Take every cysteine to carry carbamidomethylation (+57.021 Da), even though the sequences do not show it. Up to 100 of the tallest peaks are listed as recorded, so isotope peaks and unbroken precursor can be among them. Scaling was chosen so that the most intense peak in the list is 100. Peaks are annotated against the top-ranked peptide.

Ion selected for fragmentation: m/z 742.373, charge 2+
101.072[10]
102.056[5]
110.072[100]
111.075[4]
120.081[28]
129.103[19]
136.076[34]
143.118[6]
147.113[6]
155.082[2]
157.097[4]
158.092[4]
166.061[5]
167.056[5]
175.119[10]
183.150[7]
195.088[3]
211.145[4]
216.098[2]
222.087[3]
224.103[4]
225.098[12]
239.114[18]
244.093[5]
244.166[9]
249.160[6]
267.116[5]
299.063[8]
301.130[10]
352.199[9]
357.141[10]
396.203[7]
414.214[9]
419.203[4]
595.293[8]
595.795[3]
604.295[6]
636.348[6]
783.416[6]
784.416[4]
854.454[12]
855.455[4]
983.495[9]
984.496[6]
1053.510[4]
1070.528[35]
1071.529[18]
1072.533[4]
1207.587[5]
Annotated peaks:
mz,ion
175.119,y1
636.348,y5
783.416,y6
854.454,y7
983.495,y8
1070.528,y9
1207.587,y10
604.295,y10(2+)
414.214,b3
158.092,y1-17
419.203,y3-17
1053.510,y9-17
595.293,y10-18(2+)
396.203,b3-18
249.160,a2
225.098,internal-HS
301.130,internal-YH
102.056,immonium E
110.072,immonium H
120.081,immonium F
136.076,immonium Y
111.075,immonium H isotope
595.795,y10-18(2+) isotope
784.416,y6 isotope
855.455,y7 isotope
984.496,y8 isotope
1071.529,y9 isotope
1072.533,y9 2nd isotope
Proposed peptide: LYHSEAFSINFR [99%]
Mods: none
Chemical formula: C69H98N18O19
Theoretical neutral mass: 1482.7256 Da
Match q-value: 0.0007
Observed mass: 1482.731 Da
Stretches of unproven order: L1-Y2, S8-F11

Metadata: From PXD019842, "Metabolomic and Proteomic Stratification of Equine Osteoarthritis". Organism of origin: Equus caballus. Recorded for this sample: material: synovial fluid; extract: native (no depletion). Digestion: trypsin. Recorded on Q Exactive.